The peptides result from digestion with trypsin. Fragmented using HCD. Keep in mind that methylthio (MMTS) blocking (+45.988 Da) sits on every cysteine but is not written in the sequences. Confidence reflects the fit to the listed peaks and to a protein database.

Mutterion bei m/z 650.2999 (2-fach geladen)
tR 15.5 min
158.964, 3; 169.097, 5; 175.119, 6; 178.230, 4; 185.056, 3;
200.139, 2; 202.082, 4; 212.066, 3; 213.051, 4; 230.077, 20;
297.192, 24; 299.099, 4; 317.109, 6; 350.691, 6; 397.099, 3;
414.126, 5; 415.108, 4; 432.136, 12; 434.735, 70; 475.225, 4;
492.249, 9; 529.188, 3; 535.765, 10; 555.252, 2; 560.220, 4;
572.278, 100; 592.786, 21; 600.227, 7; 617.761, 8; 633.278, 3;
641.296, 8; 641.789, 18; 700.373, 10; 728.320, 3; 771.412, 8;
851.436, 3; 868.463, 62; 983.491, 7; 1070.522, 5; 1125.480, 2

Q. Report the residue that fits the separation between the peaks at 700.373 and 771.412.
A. The residue matching the gap of 71.039 is alanine (A), residue mass 71.037.

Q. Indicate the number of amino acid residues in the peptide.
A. The peptide is 12 residues long.

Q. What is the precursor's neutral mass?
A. (m/z − 1.00728) × 2 = 1298.585 Da.

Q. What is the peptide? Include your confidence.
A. DNSDPAKPGNER - very strong

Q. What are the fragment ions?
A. internal-PA (169.097), y1 (175.119), internal-AK (200.139), a2 (202.082), b2-H2O (212.066), b2-NH3 (213.051), b2 (230.077), internal-PAK (297.192), b3-H2O (299.099), b3 (317.109), y6++ (350.691), b4-H2O (414.126), b4-NH3 (415.108), b4 (432.136), y8++ (434.735), y4 (475.225), y9++ (492.249), b5 (529.188), y10++ (535.765), y5-NH3 (555.252), y5 (572.278), y11++ (592.786), b6 (600.227), parent-H2O++ (641.296), parent-NH3++ (641.789), y6 (700.373), b7 (728.320), y7 (771.412), y8-NH3 (851.436), y8 (868.463), y9 (983.491), y10 (1070.522), b11 (1125.480)